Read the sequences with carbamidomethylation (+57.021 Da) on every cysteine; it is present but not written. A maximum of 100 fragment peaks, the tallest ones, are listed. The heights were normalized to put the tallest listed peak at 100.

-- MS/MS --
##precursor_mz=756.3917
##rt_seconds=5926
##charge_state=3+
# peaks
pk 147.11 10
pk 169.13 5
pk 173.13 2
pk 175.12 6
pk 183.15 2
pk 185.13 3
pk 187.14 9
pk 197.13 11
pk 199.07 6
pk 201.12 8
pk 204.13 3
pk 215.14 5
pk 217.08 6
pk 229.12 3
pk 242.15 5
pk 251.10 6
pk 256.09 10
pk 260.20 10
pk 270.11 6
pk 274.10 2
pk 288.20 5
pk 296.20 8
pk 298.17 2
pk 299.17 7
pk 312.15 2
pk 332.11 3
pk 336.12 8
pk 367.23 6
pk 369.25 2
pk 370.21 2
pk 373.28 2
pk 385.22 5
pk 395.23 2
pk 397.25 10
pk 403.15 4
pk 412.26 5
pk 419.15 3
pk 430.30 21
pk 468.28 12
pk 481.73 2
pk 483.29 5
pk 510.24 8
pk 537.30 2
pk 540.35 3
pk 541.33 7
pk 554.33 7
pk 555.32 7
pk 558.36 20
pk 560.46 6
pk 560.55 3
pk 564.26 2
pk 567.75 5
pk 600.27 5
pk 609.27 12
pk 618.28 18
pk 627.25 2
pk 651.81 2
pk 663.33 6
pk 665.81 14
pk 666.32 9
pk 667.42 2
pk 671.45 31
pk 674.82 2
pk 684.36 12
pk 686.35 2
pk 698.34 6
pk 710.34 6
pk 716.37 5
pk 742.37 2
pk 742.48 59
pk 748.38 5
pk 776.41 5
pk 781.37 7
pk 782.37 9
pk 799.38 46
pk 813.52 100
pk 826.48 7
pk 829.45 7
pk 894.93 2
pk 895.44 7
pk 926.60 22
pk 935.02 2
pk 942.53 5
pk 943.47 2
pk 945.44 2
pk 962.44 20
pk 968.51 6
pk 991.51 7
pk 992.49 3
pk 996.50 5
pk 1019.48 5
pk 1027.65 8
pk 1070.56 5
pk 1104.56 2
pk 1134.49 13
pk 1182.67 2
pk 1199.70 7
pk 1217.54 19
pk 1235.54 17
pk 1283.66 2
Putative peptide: [+42.0106]-M[+15.9949]TLVASEDYGDTLAAIQGLLK - 90%
Elemental formula: C99H163N23O35S; Calculated mass: 2266.1403 Da; Mass error: +5.7 ppm; Explained intensity: 41%; Bonds covered: 11 of 20; From protein: Spectrin alpha chain, non-erythrocytic 1 (SPTAN1, Q13813); Position in protein: 1890-1910; Taxon: Homo sapiens; Precursor neutral mass: 2266.153 Da
Annotation: 147.11 (y1) | 187.14 (y3++) | 256.09 (int(GDT-H2O)) | 260.20 (y2) | 274.10 (int(GDT)) | 299.17 (int(IQG)) | 336.12 (int(DYG)) | 369.25 (int(LAAI)) | 370.21 (int(AIQG)) | 373.28 (y3) | 403.15 (int(ASED)) | 412.26 (int(IQGL)) | 430.30 (y4) | 541.33 (y5-NH3) | 558.36 (y5) | 671.45 (y6) | 742.48 (y7) | 813.52 (y8) | 926.60 (y9) | 1027.65 (y10) | 1182.67 (y12-NH3) | 1199.70 (y12)

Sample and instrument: Species of origin: Homo sapiens. Conditions of this sample: strain: NB4; material: cells; medium: RPMI-1640; method: label-free nanoLC-MS/MS, Q Exactive, Top10 HCD. Proteins were cut into peptides with trypsin. Tandem mass spectra were obtained by HCD.